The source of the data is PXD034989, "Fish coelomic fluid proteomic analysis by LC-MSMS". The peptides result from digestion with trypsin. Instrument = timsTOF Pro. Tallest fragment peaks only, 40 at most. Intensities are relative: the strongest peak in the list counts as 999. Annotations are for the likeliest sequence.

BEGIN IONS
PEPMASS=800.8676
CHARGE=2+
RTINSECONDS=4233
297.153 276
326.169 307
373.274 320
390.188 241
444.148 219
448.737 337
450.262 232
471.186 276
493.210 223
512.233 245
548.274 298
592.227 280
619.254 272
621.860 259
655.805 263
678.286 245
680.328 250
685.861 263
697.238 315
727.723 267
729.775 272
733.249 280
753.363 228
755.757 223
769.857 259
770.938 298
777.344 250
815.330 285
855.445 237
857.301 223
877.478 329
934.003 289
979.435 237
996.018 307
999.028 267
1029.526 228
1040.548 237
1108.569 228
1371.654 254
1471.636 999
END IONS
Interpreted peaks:
373.274  y3
619.254  b7
444.148  b5-NH3
Candidates:
  GGNTMTGEAMDYLLK	60%
Neutral mass: 1599.721 Da